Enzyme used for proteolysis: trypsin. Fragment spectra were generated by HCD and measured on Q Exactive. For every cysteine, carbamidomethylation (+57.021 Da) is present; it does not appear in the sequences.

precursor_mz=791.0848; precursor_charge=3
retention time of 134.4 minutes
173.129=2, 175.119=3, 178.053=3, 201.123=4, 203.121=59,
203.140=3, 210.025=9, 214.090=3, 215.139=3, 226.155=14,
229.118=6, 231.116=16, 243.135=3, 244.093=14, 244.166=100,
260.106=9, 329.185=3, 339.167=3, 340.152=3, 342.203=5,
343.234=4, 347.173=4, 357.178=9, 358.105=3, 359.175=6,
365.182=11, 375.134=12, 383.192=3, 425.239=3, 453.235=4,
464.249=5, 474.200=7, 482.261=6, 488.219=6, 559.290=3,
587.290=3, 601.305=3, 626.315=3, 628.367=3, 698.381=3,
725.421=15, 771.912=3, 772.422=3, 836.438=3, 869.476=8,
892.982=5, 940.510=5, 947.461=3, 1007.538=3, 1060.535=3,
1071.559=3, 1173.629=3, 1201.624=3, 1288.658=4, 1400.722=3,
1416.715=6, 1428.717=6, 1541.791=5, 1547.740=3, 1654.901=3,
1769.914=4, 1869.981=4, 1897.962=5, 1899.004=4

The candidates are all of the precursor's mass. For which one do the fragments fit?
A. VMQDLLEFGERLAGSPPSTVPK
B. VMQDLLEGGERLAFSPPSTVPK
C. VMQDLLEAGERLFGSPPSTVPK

Which one? A, VMQDLLEFGERLAGSPPSTVPK. Counting the matched b and y ions gives 14 for A, 11 for B and 12 for C.

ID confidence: almost certain
Identified fragments:
| m/z | ion |
|---|---|
| 244.166 | y2 |
| 343.234 | y3 |
| 628.367 | y6 |
| 725.421 | y7 |
| 869.476 | y9 |
| 940.510 | y10 |
| 698.381 | y14^2 |
| 771.912 | y15^2 |
| 836.438 | y16^2 |
| 892.982 | y17^2 |
| 231.116 | b2 |
| 359.175 | b3 |
| 474.200 | b4 |
| 587.290 | b5 |
| 226.155 | y2-18 |
| 1541.791 | b14-18 |
| 203.121 | a2 |
| 559.290 | a5 |
| 173.129 | internal TV-28 |
| 201.123 | internal TV |
| 215.139 | internal LE-28 |
| 229.118 | internal DL |
| 243.135 | internal LE |
| 244.093 | internal QD |
| 260.106 | internal MQ |
| 329.185 | internal LAGS |
| 339.167 | internal GSPP |
| 342.203 | internal DLL |
| 357.178 | internal QDL |
| 375.134 | internal MQD |
| 383.192 | internal PPST |
| 482.261 | internal PPSTV |
| 488.219 | internal MQDL |